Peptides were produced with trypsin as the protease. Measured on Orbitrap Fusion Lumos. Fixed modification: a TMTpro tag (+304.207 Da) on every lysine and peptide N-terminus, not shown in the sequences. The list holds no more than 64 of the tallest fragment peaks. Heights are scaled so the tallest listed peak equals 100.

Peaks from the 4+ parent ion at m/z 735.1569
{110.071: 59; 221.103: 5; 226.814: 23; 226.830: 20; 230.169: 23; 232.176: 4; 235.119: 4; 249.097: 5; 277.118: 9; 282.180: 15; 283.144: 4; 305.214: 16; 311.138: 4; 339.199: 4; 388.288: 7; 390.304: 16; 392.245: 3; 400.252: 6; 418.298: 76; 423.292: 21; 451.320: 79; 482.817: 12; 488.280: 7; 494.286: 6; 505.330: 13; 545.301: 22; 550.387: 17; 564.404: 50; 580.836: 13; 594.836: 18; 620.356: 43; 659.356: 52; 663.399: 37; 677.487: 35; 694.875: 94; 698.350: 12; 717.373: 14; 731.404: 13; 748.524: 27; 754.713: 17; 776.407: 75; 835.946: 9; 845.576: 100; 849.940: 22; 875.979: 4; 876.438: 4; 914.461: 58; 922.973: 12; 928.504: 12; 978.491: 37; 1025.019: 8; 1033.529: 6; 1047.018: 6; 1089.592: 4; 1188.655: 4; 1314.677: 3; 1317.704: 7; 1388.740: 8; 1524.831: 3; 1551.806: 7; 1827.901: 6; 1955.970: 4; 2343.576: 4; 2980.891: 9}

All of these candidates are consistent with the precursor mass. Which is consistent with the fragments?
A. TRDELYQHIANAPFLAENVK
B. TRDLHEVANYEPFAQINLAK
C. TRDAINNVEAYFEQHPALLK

C
The b and y ions that match come to 4 for A, 2 for B and 25 for C.

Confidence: 99%
Assignments:
- imm(H), 110.071
- int. HP, 235.119
- int. FE, 277.118
- int. PAL, 282.180
- int. YF-CO, 283.144
- tag ion, 305.214
- int. YF, 311.138
- b3^2, 339.199
- y5^2, 423.292
- y1, 451.320
- b6^2, 488.280
- b7^2, 545.301
- y2, 564.404
- b8^2, 594.836
- b9^2, 659.356
- y3, 677.487
- b10^2, 694.875
- b15^3, 698.350
- b4-NH3, 731.404
- y4, 748.524
- b11^2, 776.407
- y5, 845.576
- b12^2, 849.940
- b13^2, 914.461
- b14^2, 978.491
- b15^2, 1047.018
- b7, 1089.592
- b8, 1188.655
- b9, 1317.704
- b10, 1388.740
- b11, 1551.806
- b13, 1827.901
- b14, 1955.970